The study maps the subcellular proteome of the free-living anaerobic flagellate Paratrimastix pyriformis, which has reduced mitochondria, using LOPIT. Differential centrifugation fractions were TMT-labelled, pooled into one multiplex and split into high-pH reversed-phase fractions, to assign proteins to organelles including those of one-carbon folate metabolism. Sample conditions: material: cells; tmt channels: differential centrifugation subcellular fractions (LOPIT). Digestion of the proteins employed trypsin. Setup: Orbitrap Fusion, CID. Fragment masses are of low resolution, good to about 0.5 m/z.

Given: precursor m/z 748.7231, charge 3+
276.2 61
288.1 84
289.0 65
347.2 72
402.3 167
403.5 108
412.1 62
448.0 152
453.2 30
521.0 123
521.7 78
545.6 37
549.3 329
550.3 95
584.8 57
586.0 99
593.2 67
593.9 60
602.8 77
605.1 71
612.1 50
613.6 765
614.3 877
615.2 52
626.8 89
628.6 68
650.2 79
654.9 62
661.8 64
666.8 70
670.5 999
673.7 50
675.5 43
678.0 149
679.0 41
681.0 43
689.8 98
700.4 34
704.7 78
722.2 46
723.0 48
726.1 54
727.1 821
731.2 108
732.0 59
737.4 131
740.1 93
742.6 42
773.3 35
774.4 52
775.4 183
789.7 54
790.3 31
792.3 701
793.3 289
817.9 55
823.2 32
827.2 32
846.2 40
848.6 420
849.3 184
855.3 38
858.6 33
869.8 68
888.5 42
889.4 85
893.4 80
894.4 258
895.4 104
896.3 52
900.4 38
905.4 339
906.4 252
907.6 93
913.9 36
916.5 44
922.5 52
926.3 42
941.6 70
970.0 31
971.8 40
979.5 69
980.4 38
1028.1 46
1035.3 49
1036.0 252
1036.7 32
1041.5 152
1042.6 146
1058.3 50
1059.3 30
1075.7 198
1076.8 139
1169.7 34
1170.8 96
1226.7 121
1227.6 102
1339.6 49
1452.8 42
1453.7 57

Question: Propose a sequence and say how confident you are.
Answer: (tmt)-TDFTEAFQGLINEFNLR 99%

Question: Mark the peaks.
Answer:
288.1 → y2
402.3 → y3
453.2 → y7++
549.3 → y4
550.3 → y4 13C
593.2 → b3
614.3 → b9++
670.5 → b10++
727.1 → b11++
792.3 → y6
793.3 → y6 13C
848.6 → b13++
894.4 → b6
895.4 → b6 13C
905.4 → y7
906.4 → y7 13C
1041.5 → b7
1075.7 → y9
1076.8 → y9 13C
1169.7 → b8
1226.7 → b9
1227.6 → b9 13C
1339.6 → b10
1452.8 → b11

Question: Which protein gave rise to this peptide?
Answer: VWFA domain-containing protein (PAPYR_2428, A0ABQ8UX80), residues 123 to 139.

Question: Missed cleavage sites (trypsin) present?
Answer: No missed cleavages.